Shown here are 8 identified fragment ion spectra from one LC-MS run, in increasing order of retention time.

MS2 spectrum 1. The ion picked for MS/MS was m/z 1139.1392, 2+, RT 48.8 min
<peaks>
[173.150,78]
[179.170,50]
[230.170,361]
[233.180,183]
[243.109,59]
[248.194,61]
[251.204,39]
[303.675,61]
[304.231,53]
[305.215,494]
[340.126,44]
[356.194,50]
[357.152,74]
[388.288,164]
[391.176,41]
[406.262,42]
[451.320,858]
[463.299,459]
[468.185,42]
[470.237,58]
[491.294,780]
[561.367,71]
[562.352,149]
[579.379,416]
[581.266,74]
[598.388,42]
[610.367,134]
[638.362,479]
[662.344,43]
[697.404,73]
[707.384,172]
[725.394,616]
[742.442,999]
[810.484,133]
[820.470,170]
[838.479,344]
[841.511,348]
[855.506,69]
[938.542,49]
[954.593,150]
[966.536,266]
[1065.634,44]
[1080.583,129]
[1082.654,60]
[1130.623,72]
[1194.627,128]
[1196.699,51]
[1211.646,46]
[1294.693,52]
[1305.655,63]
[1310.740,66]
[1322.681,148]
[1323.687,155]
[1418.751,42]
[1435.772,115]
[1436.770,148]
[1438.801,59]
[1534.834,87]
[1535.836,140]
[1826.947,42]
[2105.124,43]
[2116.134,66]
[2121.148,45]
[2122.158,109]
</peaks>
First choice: (+304.21)-WFSIQNNQLVYQK(+304.21) selected as M+1
Match probability: 99%
Other possibilities: none
Ion assignments: 243.109 [QN internal], 305.215 [tag ion], 356.194 [IQN internal], 357.152 [QNN internal], 451.320 [y1], 463.299 [a1], 470.237 [IQNN internal], 491.294 [b1], 561.367 [y2-H2O], 562.352 [y2-NH3], 579.379 [y2], 610.367 [a2], 638.362 [b2], 697.404 [a3], 707.384 [b3-H2O], 725.394 [b3], 742.442 [y3], 810.484 [a4], 820.470 [b4-H2O], 838.479 [b4], 841.511 [y4], 938.542 [a5], 954.593 [y5], 966.536 [b5], 1065.634 [y6-NH3], 1080.583 [b6], 1082.654 [y6], 1194.627 [b7], 1196.699 [y7], 1294.693 [a8], 1305.655 [b8-NH3], 1310.740 [y8], 1322.681 [b8], 1323.687 [b8 isotope], 1418.751 [b9-NH3], 1435.772 [b9], 1436.770 [b9 isotope], 1438.801 [y9], 1534.834 [b10], 1535.836 [b10 isotope]

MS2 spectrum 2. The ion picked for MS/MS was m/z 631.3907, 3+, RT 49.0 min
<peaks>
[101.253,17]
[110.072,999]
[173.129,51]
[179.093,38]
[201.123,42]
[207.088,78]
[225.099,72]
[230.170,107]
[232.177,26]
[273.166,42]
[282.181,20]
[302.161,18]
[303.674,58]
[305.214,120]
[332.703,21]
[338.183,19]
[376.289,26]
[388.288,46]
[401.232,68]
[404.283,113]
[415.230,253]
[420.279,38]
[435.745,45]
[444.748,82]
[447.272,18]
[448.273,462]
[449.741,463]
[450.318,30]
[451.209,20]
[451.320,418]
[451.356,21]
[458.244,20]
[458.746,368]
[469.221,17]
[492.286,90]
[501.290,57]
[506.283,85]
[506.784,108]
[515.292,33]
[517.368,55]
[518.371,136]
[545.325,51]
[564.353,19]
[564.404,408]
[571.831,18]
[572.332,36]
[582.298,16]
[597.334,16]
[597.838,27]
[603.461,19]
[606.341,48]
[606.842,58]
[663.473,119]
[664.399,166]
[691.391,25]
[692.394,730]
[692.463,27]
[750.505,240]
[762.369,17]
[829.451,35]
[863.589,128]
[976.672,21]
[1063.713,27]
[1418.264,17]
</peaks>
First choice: (+304.21)-E(+14.02)PFHSILSVLK(+304.21)
Match probability: 90%
Other possibilities: none
Ion assignments: 110.072 [Imm-H], 173.129 [SI-CO internal], 201.123 [SI internal], 207.088 [HS-H2O internal], 225.099 [HS internal], 305.214 [tag ion], 338.183 [HSI internal], 415.230 [b4^2], 420.279 [a1], 448.273 [b1], 449.741 [b5-H2O^2], 451.320 [y1], 458.746 [b5^2], 469.221 [PFHS internal], 506.283 [b6-H2O^2], 515.292 [b6^2], 545.325 [b2], 564.404 [y2], 571.831 [b7^2], 606.341 [b8-H2O^2], 606.842 [b8-H2O^2 isotope], 663.473 [y3], 664.399 [a3], 692.394 [b3], 750.505 [y4], 829.451 [b4], 863.589 [y5], 976.672 [y6], 1063.713 [y7]

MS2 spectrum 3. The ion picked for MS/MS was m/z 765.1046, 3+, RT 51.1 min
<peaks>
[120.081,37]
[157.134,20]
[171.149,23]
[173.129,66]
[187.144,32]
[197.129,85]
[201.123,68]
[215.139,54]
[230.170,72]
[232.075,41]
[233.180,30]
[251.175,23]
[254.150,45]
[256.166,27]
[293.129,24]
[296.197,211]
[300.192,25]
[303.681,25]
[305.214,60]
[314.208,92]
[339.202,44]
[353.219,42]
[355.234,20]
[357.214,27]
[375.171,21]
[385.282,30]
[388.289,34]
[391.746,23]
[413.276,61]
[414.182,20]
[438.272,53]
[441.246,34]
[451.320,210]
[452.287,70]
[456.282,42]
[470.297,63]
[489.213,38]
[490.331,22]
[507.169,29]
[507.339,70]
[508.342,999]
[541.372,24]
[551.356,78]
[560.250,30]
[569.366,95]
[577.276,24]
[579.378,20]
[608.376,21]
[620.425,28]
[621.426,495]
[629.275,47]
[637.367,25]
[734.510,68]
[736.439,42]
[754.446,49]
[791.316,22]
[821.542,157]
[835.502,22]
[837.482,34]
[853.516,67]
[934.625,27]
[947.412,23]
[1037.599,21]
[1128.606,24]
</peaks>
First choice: ITVVGVGQVGM(+15.99)AC(+57.02)AISILGK(+304.21)
Match probability: 99%
Other possibilities: none
Ion assignments: 173.129 [TV-CO internal], 187.144 [a2], 197.129 [b2-H2O], 201.123 [TV internal], 215.139 [b2], 232.075 [AC(+57.02) internal], 256.166 [VVG internal], 296.197 [b3-H2O], 300.192 [TVV internal], 305.214 [tag ion], 314.208 [b3], 355.234 [VVGV internal], 357.214 [TVVG internal], 375.171 [VGM(+15.99)A internal], 385.282 [a4], 413.276 [b4], 451.320 [y1], 452.287 [b5-H2O], 470.297 [b5], 490.331 [y2-H2O], 508.342 [y2], 541.372 [a6], 551.356 [b6-H2O], 569.366 [b6], 608.376 [b7-H2O], 621.426 [y3], 734.510 [y4], 736.439 [b8-H2O], 754.446 [b8], 821.542 [y5], 835.502 [b9-H2O], 853.516 [b9], 934.625 [y6], 1128.606 [b12]

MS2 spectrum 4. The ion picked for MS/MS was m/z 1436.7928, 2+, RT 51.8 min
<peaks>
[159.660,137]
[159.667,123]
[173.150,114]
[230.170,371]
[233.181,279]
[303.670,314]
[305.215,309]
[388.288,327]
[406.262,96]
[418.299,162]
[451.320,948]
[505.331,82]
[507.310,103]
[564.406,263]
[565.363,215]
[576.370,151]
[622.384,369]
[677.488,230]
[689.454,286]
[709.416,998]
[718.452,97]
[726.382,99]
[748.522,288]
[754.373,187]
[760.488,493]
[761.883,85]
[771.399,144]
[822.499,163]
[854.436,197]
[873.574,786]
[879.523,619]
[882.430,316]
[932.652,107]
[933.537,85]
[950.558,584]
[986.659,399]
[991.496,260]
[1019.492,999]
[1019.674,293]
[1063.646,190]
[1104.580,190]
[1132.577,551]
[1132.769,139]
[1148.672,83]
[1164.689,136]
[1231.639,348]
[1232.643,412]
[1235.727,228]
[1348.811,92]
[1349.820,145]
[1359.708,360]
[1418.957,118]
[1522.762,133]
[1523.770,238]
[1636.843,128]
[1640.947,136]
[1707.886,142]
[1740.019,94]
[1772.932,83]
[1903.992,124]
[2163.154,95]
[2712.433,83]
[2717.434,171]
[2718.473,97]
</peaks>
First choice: (+304.21)-TTSC(+57.02)QHLVQYLATIAGISGNK(+304.21) selected as M+2
Match probability: 99%
Other possibilities: none
Ion assignments: 305.215 [tag ion], 406.262 [b1], 451.320 [y1], 507.310 [b2], 565.363 [y2], 622.384 [y3], 709.416 [y4], 726.382 [a4], 754.373 [b4], 761.883 [b10^2], 822.499 [y5], 854.436 [a5], 879.523 [y6], 882.430 [b5], 933.537 [y7-NH3], 950.558 [y7], 991.496 [a6], 1019.492 [b6], 1063.646 [y8], 1104.580 [a7], 1132.577 [b7], 1164.689 [y9], 1231.639 [b8], 1232.643 [b8 isotope], 1235.727 [y10], 1348.811 [y11], 1349.820 [y11 isotope], 1359.708 [b9], 1522.762 [b10], 1523.770 [b10 isotope], 1903.992 [b14-NH3]

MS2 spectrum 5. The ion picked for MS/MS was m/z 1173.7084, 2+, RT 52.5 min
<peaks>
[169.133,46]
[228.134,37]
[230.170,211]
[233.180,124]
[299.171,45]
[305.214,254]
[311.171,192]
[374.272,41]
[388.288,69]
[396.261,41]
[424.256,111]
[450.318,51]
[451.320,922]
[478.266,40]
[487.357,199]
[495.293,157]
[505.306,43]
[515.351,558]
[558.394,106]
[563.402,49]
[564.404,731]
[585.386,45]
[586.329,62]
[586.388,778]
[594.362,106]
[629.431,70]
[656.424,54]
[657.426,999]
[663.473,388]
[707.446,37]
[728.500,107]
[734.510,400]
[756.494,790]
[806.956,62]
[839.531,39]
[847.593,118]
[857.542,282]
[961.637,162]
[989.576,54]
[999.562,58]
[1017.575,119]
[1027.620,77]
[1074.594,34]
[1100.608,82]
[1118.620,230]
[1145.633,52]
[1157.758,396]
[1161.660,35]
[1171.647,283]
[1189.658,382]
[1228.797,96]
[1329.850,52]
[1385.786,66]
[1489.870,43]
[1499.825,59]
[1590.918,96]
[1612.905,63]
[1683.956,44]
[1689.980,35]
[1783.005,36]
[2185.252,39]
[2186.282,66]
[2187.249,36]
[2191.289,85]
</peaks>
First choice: (+304.21)-PLAAVTC(+57.02)TAPVNIAVIK(+304.21)
Match probability: 99%
Other possibilities: none
Ion assignments: 228.134 [NI internal], 299.171 [NIA internal], 305.214 [tag ion], 311.171 [PVN internal], 374.272 [a1], 424.256 [PVNI internal], 451.320 [y1], 487.357 [a2], 495.293 [PVNIA internal], 515.351 [b2], 558.394 [a3], 564.404 [y2], 586.388 [b3], 594.362 [PVNIAV internal], 629.431 [a4], 656.424 [y10-H2O^2], 657.426 [b4], 663.473 [y3], 728.500 [a5], 734.510 [y4], 756.494 [b5], 839.531 [b6-H2O], 847.593 [y5], 857.542 [b6], 961.637 [y6], 989.576 [a7], 999.562 [b7-H2O], 1017.575 [b7], 1100.608 [b8-H2O], 1118.620 [b8], 1157.758 [y8], 1161.660 [a9], 1171.647 [b9-H2O], 1189.658 [b9], 1228.797 [y9], 1329.850 [y10], 1385.786 [b11], 1489.870 [y11], 1499.825 [b12], 1590.918 [y12], 1612.905 [b13], 1683.956 [b14], 1689.980 [y13], 1783.005 [b15]

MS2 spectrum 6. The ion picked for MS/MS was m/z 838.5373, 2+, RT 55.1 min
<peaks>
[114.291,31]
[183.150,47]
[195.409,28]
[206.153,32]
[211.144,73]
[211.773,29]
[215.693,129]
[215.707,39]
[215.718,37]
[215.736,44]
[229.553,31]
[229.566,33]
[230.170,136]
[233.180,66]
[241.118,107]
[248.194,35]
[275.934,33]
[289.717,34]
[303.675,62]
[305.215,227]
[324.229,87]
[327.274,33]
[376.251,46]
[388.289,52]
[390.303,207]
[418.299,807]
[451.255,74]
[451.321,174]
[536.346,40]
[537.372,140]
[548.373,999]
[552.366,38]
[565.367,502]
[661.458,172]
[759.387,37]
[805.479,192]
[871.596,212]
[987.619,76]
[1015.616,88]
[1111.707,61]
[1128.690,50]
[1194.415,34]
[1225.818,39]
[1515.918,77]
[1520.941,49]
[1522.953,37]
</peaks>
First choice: (+304.21)-LFPE(+14.02)PLLPK(+304.21)
Match probability: 90%
Other possibilities: none
Ion assignments: 183.150 [PL-CO internal], 211.144 [PL internal], 241.118 [PE(+14.02) internal], 305.215 [tag ion], 324.229 [PLL internal], 390.303 [a1], 418.299 [b1], 451.255 [PE(+14.02)PL internal], 451.321 [y1], 537.372 [a2], 548.373 [y2], 565.367 [b2], 661.458 [y3], 805.479 [b4], 871.596 [y5], 987.619 [a6], 1015.616 [b6], 1111.707 [y7], 1128.690 [b7]

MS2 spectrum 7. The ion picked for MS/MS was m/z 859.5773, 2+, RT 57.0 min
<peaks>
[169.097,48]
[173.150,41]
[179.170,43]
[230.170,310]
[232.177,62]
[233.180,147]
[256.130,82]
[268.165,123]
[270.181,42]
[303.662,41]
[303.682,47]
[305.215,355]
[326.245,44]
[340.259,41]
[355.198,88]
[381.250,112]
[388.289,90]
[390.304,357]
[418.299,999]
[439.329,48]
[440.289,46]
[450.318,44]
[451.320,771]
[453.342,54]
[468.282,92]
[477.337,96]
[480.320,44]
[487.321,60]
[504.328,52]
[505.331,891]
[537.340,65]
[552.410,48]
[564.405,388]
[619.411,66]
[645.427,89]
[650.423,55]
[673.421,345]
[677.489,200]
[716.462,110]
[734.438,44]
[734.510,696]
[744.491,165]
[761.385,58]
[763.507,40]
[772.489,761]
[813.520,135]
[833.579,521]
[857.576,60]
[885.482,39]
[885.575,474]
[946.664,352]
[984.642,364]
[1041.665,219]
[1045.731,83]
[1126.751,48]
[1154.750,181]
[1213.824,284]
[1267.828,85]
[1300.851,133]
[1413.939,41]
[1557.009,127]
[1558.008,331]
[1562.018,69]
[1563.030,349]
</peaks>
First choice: (+304.21)-LSPAVIVGLLK(+304.21)
Match probability: 99%
Other possibilities: none
Ion assignments: 169.097 [PA internal], 256.130 [SPA internal], 268.165 [PAV internal], 270.181 [IVG internal], 305.215 [tag ion], 355.198 [SPAV internal], 381.250 [PAVI internal], 390.304 [a1], 418.299 [b1], 451.320 [y1], 477.337 [a2], 480.320 [PAVIV internal], 487.321 [b2-H2O], 505.331 [b2], 537.340 [PAVIVG internal], 564.405 [y2], 645.427 [a4], 673.421 [b4], 677.489 [y3], 734.510 [y4], 744.491 [a5], 772.489 [b5], 833.579 [y5], 857.576 [a6], 885.575 [b6], 946.664 [y6], 984.642 [b7], 1041.665 [b8], 1045.731 [y7], 1126.751 [a9], 1154.750 [b9], 1213.824 [y9], 1267.828 [b10], 1300.851 [y10]

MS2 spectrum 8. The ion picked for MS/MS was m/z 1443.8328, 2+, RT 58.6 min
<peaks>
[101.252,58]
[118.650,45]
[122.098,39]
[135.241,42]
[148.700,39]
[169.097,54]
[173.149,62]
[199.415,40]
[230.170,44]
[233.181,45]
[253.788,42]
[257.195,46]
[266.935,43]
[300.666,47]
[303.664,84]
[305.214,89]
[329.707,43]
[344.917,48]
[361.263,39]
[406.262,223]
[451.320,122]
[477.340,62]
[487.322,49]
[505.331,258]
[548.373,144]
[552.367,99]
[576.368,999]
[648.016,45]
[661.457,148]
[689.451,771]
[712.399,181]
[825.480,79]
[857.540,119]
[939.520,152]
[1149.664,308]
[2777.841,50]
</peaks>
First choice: (+304.21)-TVAIPALSSGIFQFPLNLC(+57.02)TK(+304.21) selected as M+1
Match probability: 99%
Other possibilities: none
Ion assignments: 169.097 [PA internal], 305.214 [tag ion], 406.262 [b1], 451.320 [y1], 477.340 [a2], 487.322 [b2-H2O], 505.331 [b2], 548.373 [a3], 552.367 [y2], 576.368 [b3], 661.457 [a4], 689.451 [b4], 712.399 [y3], 825.480 [y4], 857.540 [b6], 939.520 [y5], 1149.664 [y7]

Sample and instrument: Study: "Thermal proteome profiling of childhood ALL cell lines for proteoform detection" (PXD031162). The analysed material came from Homo sapiens. Recorded for this sample: material: cells; health: childhood B cell precursor acute lymphoblastic leukemia; extract: soluble protein after heat treatment; fraction: 56. For digestion, trypsin was used. Instrument = Q Exactive HF; fragmentation = HCD.